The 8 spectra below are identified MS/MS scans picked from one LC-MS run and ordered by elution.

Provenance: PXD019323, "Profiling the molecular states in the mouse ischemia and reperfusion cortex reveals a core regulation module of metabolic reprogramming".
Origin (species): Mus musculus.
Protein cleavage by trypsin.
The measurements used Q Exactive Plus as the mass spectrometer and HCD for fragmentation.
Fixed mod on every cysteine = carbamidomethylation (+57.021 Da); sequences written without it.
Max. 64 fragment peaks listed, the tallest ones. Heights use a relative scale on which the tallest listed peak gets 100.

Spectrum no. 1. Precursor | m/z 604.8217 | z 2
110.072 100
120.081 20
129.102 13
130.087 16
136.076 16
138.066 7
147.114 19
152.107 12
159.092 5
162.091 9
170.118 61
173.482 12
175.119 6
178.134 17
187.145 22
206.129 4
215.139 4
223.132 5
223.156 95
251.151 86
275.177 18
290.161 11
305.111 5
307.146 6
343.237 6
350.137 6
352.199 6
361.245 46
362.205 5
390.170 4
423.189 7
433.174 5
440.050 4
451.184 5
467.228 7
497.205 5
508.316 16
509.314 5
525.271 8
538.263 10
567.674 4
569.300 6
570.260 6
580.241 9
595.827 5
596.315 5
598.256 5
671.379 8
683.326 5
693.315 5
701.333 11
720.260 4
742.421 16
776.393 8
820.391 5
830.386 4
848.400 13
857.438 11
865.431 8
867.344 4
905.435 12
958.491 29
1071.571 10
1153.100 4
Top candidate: HLTDAYFK[hydroxyisobutyryl]K (confidence 0.90)
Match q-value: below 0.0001
Identified fragments: imm(H) 110.072, imm(F) 120.081, y_1-H2O 129.102, y_1-NH3 130.087, imm(Y) 136.076, y_1 147.114, internal LT-CO 187.145, internal LT 215.139, a_2 223.156, b_2 251.151, y_2-H2O 343.237, internal DAY 350.137, b_3 352.199, y_2 361.245, internal TDAY 451.184, b_4 467.228, internal DAYF 497.205, y_3 508.316, internal YFK[hydroxyisobutyryl] 525.271, b_5 538.263, prec-NH3^2 596.315, y_4 671.379, b_6-H2O 683.326, b_6 701.333, y_5 742.421, b_7-H2O 830.386, b_7 848.400, y_6 857.438, y_7 958.491, y_8 1071.571

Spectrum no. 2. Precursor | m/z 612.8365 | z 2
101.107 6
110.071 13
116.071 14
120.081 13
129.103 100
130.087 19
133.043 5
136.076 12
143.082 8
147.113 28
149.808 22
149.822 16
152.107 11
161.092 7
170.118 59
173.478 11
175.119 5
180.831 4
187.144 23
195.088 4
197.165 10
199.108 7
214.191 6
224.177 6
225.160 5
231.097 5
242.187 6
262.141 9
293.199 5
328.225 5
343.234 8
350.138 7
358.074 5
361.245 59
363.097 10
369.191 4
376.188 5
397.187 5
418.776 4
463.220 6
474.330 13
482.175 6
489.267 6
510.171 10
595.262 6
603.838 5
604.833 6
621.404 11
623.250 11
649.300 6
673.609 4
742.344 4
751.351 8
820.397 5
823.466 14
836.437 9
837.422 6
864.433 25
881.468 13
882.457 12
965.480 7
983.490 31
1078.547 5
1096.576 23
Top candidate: KLCSDFLK[hydroxyisobutyryl]K (confidence 0.90)
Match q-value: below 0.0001
Identified fragments: a_1 101.107, imm(F) 120.081, y_1-H2O 129.103, y_1-NH3 130.087, imm(C(cam)) 133.043, y_1 147.113, a_2 214.191, b_2-H2O 224.177, b_2-NH3 225.160, b_2 242.187, y_2-H2O 343.234, internal SDF 350.138, y_2 361.245, internal CSD 363.097, internal DFL 376.188, internal SDFL 463.220, y_3 474.330, internal CSDF 510.171, prec-H2O^2 603.838, y_4 621.404, b_6 751.351, y_6 823.466, a_7 836.437, b_7 864.433, y_7-H2O 965.480, y_7 983.490, y_8 1096.576

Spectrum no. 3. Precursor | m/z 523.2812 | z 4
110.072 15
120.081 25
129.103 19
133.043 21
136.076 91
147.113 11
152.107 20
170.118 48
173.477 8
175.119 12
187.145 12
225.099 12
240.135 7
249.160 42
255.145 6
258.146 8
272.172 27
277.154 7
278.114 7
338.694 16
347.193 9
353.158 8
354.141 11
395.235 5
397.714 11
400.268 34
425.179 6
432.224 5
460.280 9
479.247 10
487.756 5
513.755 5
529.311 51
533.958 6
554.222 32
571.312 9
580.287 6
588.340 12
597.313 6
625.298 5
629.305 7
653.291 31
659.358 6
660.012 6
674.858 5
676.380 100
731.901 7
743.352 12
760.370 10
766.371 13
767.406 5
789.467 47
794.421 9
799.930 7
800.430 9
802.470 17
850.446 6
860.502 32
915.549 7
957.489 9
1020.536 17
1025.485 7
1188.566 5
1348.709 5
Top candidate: LYNTHLNK[hydroxyisobutyryl]CALFEKPR (confidence 0.90)
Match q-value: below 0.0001
Identified fragments: imm(H) 110.072, imm(F) 120.081, imm(C(cam)) 133.043, imm(Y) 136.076, y_1 175.119, internal EK-H2O 240.135, a_2 249.160, y_2-NH3 255.145, internal EK 258.146, y_2 272.172, b_2 277.154, internal YN 278.114, y_5^2 338.694, internal NTH 353.158, y_6^2 395.235, y_3 400.268, y_4 529.311, b_5 629.305, y_5-NH3 659.358, y_10^2 674.858, y_5 676.380, y_6 789.467, y_12^2 799.930, y_12^2 13C 800.430, y_13^2 850.446, y_7 860.502, y_8 1020.536, y_10 1348.709

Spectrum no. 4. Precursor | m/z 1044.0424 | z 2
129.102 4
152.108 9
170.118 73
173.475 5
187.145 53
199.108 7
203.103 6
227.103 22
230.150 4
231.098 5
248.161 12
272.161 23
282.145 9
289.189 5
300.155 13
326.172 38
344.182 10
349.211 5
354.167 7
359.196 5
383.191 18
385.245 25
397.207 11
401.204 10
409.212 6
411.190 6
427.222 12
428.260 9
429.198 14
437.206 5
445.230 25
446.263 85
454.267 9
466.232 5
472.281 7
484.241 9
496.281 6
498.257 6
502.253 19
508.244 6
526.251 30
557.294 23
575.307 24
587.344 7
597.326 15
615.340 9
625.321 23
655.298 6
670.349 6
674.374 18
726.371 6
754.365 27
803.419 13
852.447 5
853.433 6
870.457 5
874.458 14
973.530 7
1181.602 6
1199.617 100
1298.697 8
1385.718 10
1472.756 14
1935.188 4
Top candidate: TEK[hydroxyisobutyryl]GLSSVPEVAEVEPTTK (confidence 0.90)
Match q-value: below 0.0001
Identified fragments: y_1-H2O 129.102, internal PT 199.108, a_2 203.103, internal PE 227.103, y_2-H2O 230.150, b_2 231.098, y_2 248.161, internal K[hydroxyisobutyryl]G 272.161, internal EVA-H2O 282.145, internal EVA 300.155, internal VPE 326.172, internal EK[hydroxyisobutyryl] 344.182, y_3 349.211, internal K[hydroxyisobutyryl]GL 385.245, internal PEVA 397.207, internal EK[hydroxyisobutyryl]G 401.204, b_3-H2O 427.222, y_4-H2O 428.260, internal EVAE 429.198, b_3 445.230, y_4 446.263, internal K[hydroxyisobutyryl]GLS 472.281, b_4-H2O 484.241, b_4 502.253, internal PEVAE 526.251, y_5-H2O 557.294, y_5 575.307, a_5 587.344, b_5-H2O 597.326, b_5 615.340, internal PEVAEV 625.321, y_6 674.374, y_7 803.419, b_8-H2O 870.457, y_8 874.458, y_9 973.530, y_11-H2O 1181.602, y_11 1199.617, y_12 1298.697, y_13 1385.718, y_14 1472.756

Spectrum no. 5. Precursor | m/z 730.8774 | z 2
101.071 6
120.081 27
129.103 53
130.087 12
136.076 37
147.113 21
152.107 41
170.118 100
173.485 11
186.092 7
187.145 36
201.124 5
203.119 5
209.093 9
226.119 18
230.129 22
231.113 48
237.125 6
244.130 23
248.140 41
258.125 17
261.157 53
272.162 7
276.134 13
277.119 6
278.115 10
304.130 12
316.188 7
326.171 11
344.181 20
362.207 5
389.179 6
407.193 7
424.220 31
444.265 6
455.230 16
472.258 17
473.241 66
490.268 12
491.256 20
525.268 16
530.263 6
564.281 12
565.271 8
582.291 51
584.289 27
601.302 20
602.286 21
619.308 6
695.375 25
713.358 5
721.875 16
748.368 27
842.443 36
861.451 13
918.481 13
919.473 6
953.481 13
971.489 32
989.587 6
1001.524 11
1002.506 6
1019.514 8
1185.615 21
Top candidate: QFK[hydroxyisobutyryl]EFLGTYNK (confidence 0.90)
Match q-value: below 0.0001
Identified fragments: a_1 101.071, imm(F) 120.081, y_1-H2O 129.103, y_1-NH3 130.087, imm(Y) 136.076, y_1 147.113, y_2-NH3 244.130, a_2 248.140, b_2-H2O 258.125, y_2 261.157, internal LGT 272.162, b_2 276.134, internal EF 277.119, internal YN 278.115, internal K[hydroxyisobutyryl]E-CO 316.188, internal K[hydroxyisobutyryl]E-H2O 326.171, internal K[hydroxyisobutyryl]E 344.181, internal FK[hydroxyisobutyryl] 362.207, y_3-NH3 407.193, y_3 424.220, b_3-H2O 472.258, b_3-NH3 473.241, b_3 490.268, y_4 525.268, y_5-H2O 564.281, y_5 582.291, b_4-H2O 601.302, b_4-NH3 602.286, b_4 619.308, y_6 695.375, prec-H2O^2 721.875, b_5-H2O 748.368, y_7 842.443, b_6-H2O 861.451, b_7-H2O 918.481, y_8-H2O 953.481, y_8 971.489, b_8-H2O 1019.514, y_9 1185.615

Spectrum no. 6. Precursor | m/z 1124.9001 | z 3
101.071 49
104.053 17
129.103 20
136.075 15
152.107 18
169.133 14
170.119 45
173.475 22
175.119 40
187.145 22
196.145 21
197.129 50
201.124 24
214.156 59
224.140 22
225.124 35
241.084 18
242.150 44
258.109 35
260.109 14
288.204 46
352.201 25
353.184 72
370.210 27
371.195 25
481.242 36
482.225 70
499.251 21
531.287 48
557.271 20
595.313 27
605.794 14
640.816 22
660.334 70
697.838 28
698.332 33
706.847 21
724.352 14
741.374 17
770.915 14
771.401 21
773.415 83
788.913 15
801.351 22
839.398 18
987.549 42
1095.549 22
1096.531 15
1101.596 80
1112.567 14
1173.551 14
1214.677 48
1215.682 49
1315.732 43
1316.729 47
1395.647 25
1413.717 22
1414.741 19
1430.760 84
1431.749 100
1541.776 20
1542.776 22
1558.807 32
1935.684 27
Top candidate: QLQELEDKQNADISAMQDTINK[hydroxyisobutyryl]LENELR (confidence 0.90)
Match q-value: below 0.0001
Identified fragments: a_1 101.071, imm(M) 104.053, y_1 175.119, internal IS 201.124, a_2 214.156, b_2-H2O 224.140, b_2-NH3 225.124, b_2 242.150, internal QE 258.109, internal MQ 260.109, y_2 288.204, b_3-H2O 352.201, b_3-NH3 353.184, b_3 370.210, internal LQE 371.195, b_4-H2O 481.242, b_4-NH3 482.225, b_4 499.251, y_4 531.287, b_5-NH3 595.313, b_11-NH3^2 640.816, y_5 660.334, b_12-H2O^2 697.838, b_12-NH3^2 698.332, b_12^2 706.847, b_6-NH3 724.352, b_6 741.374, y_12-H2O^2 770.915, y_12-NH3^2 771.401, y_6 773.415, y_7 987.549, b_9-NH3 1095.549, y_8 1101.596, b_9 1112.567, y_9 1214.677, y_9 13C 1215.682, y_10 1315.732, y_10 13C 1316.729, b_12-NH3 1395.647, y_11-NH3 1413.717, y_11 1430.760, y_12-NH3 1541.776, y_12-NH3 13C 1542.776, y_12 1558.807

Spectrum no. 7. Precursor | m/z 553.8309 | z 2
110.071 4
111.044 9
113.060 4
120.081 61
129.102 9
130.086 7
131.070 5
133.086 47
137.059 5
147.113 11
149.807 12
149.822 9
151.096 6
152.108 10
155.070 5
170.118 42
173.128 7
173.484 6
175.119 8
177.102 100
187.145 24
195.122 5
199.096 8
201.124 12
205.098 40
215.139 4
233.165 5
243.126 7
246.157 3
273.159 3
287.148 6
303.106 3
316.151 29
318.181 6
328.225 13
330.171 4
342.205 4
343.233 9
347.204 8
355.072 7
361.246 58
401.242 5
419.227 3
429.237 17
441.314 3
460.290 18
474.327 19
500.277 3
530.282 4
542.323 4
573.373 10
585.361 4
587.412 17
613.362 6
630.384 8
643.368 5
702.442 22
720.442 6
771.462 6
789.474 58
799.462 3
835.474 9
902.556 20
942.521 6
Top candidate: GFLSDLLK[hydroxyisobutyryl]K (confidence 0.90)
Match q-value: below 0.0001
Identified fragments: imm(F) 120.081, y_1-H2O 129.102, y_1-NH3 130.086, y_1 147.113, internal LS-CO 173.128, a_2 177.102, internal LS 201.124, b_2 205.098, internal LSD 316.151, b_3 318.181, internal LK[hydroxyisobutyryl] 328.225, internal DLL 342.205, y_2-H2O 343.233, y_2 361.246, internal LSDL 429.237, y_3 474.327, y_4 587.412, y_5 702.442, y_6-H2O 771.462, y_6 789.474, y_7 902.556, b_8-H2O 942.521

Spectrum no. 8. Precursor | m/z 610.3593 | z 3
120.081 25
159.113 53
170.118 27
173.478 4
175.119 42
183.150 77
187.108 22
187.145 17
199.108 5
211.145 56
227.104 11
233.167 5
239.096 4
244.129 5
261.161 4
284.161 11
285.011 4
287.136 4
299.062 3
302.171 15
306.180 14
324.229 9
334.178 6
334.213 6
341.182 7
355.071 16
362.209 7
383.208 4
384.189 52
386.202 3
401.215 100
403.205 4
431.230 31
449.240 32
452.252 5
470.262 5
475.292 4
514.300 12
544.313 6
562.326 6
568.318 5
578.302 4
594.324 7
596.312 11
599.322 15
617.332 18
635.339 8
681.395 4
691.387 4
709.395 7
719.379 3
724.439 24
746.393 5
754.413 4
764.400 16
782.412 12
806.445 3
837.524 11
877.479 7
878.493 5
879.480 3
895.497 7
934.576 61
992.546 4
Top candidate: SVFSK[hydroxyisobutyryl]FIPLIPIPER (confidence 0.90)
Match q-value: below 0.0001
Identified fragments: imm(F) 120.081, a_2 159.113, y_1 175.119, internal IP-CO 183.150, b_2 187.108, internal PE-CO 199.108, internal IP 211.145, internal PE 227.104, internal FI-CO 233.167, internal FI 261.161, internal SK[hydroxyisobutyryl]-H2O 284.161, y_2-NH3 287.136, internal SK[hydroxyisobutyryl] 302.171, y_5^2 306.180, internal IPL 324.229, b_3 334.178, internal K[hydroxyisobutyryl]F-CO 334.213, internal K[hydroxyisobutyryl]F 362.209, y_3-H2O 383.208, y_3-NH3 384.189, y_3 401.215, internal FSK[hydroxyisobutyryl]-H2O 431.230, internal FSK[hydroxyisobutyryl] 449.240, internal K[hydroxyisobutyryl]FI 475.292, y_4 514.300, b_9-H2O^2 544.313, internal SK[hydroxyisobutyryl]FI 562.326, y_5-NH3 594.324, internal FSK[hydroxyisobutyryl]F 596.312, b_5-H2O 617.332, b_5 635.339, y_6 724.439, a_6 754.413, b_6-H2O 764.400, b_6 782.412, y_7 837.524, b_7-H2O 877.479, b_7 895.497, y_8 934.576, b_8 992.546